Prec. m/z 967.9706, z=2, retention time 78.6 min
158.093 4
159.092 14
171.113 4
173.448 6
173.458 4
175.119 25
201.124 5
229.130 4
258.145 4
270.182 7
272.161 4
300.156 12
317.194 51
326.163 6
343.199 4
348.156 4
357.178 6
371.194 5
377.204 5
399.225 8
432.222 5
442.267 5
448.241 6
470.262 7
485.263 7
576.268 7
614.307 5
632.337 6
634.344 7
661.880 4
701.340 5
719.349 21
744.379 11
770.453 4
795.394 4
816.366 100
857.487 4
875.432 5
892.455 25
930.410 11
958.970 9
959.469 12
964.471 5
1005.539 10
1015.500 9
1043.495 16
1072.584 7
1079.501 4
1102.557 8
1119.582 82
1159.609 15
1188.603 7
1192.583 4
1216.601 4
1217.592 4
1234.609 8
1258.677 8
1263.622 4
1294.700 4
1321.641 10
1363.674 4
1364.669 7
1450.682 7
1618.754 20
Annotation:
- 816.37: b7
- 1119.58: y10
- 317.19: y3
- 175.12: y1
- 892.46: y8
- 1618.75: b14
- 1043.50: b9
- 159.09: immonium W
- 300.16: internal LDA
- 959.47: p-NH3²⁺
- 930.41: b8
- 1005.54: y9
- 1321.64: y12
- 958.97: p-H2O²⁺
- 1015.50: a9
- 1234.61: y11
- 1102.56: y10-NH3
- 576.27: internal PYSLD
- 1450.68: y13
- 485.26: b4
- 632.34: y6
- 371.19: internal LDAA
- 701.34: b6
- 432.22: y4
- 614.31: b5
- 875.43: y8-NH3
- 201.12: internal SL
- 158.09: y1-NH3
- 1217.59: y11-NH3
- 1216.60: y11-H2O
- 348.16: internal PYS
- 229.13: y2-NH3
Sequence: AAWRESN(deam)NLPYSLDAAR (firm, 99%)
Modifications: deamidation on N7; Elemental formula: C84H127N25O28; Precursor mass error: -0.8 ppm; Intensity explained: 71%; Bonds covered: 10 of 16; Protein: Acyl-CoA dehydrogenase, C-terminal domain protein (bcd2, D5RDU9); Organism: Fusobacterium nucleatum; Order not fixed by the main ion series: A1-R4, P10-Y11, S12-L13

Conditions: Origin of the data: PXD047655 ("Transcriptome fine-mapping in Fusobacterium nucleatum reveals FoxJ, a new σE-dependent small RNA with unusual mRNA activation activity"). Species: Fusobacterium nucleatum subsp. nucleatum ATCC 23726. Peptides were produced with trypsin as the protease. Acquisition: HCD on Orbitrap Fusion.